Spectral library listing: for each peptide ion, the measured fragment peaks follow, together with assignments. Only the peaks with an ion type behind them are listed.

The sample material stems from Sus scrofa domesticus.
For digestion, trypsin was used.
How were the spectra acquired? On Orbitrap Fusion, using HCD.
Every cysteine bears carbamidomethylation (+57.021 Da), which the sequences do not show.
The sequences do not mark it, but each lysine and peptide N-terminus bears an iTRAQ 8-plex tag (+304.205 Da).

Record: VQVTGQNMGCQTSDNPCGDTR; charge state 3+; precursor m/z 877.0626
133.043(14) (imm. C(cam))
175.119(15) (y1)
186.087(5) (int GQ)
212.104(4) (int NP)
218.060(8) (int GC)
246.091(4) (int NM)
258.091(6) (int PC)
276.167(100) (y2)
287.134(5) (int TGQ)
289.097(8) (int CQ)
300.131(5) (int GQN)
353.151(6) (y6++)
376.281(9) (a1)
404.276(70) (b1)
430.140(9) (int PCGD)
448.215(14) (y4)
504.338(6) (a2)
532.335(62) (b2)
603.409(9) (a3)
608.248(10) (y5)
631.404(46) (b3)
688.276(8) (y6-NH3)
705.299(59) (y6)
714.440(9) (b4-H2O)
732.453(18) (b4)
789.474(11) (b5)
802.323(7) (y7-NH3)
819.341(41) (y7)
917.531(23) (b6)
934.370(12) (y8)
1021.398(30) (y9)
1031.577(30) (b7)
1122.447(24) (y10)
1162.605(7) (b8)
1219.636(8) (b9)
1233.478(7) (y11-NH3)
1250.508(6) (y11)
1467.558(6) (y13)
How sure: firm

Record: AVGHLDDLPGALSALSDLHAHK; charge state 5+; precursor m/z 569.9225
110.071(68) (imm. H)
226.119(21) (int PGA)
335.202(22) (b4++)
376.246(20) (b1)
398.735(14) (y4++)
451.314(100) (y1)
455.282(15) (y5++)
506.771(96) (b7++)
532.336(21) (b3)
556.308(19) (y7++)
563.312(44) (b8++)
588.372(25) (y2)
640.349(28) (b10++)
659.410(19) (y3)
669.397(13) (b4)
1012.539(12) (b7)
How sure: firm

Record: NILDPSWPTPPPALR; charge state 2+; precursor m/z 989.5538
175.119(48) (y1)
419.249(85) (b1)
504.345(19) (a2)
532.336(27) (b2)
633.374(20) (y6-NH3)
645.419(22) (b3)
650.403(24) (y6)
760.447(61) (b4)
848.498(24) (y8)
1218.662(100) (y11)
How sure: firm